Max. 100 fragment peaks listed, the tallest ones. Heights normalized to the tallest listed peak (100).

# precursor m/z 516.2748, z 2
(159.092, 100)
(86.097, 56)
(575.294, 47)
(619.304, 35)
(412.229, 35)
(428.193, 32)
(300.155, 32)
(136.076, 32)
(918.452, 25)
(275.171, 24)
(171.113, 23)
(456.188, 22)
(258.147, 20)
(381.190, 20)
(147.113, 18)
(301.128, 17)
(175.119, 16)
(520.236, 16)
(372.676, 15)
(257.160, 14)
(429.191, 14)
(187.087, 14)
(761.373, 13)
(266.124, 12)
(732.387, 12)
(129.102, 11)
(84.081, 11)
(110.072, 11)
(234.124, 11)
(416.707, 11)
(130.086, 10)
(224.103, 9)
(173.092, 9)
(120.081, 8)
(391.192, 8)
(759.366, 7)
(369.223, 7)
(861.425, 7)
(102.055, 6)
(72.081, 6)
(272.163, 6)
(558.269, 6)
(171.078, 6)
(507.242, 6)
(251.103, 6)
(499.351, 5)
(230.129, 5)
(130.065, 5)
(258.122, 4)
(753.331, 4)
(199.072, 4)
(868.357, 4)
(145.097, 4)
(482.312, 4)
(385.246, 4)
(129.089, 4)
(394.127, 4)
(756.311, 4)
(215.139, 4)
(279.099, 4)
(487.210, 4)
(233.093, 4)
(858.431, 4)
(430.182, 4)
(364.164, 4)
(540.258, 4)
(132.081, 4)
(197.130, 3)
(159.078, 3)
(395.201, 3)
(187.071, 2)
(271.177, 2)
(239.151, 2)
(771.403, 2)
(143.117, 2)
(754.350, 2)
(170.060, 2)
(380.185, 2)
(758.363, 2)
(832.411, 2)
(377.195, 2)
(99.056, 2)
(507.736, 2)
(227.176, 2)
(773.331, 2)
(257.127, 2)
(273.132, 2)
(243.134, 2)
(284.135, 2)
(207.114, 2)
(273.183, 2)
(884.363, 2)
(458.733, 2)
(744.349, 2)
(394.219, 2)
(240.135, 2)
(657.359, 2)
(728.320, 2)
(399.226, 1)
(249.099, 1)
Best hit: IGEIVESER
Estimated confidence: 90%
Lower-ranked matches: none
Formula: C43H74N12O17
Precursor mass error: +5.4 ppm
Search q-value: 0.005
Protein's organism: Psylliodes chrysocephalus
Observed mass: 1030.535 Da
Order not fixed by the main ion series: S7-E8
Ions assigned: 72.081: Imm-V, 86.097: Imm-L/I, 102.055: Imm-E, 143.117: a2, 171.113: b2, 175.119: y1, 272.163: a3, 300.155: b3, 391.192: y3, 399.226: GEIV internal, 520.236: y4, 619.304: y5, 732.387: y6, 861.425: y7, 918.452: y8

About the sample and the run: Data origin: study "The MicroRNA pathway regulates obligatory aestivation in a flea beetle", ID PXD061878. Taxonomy: Psylliodes chrysocephalus. Sample conditions: material: whole body, adult females (pool of 4). The proteins were cleaved with trypsin. Instrument and fragmentation method: Q Exactive, HCD.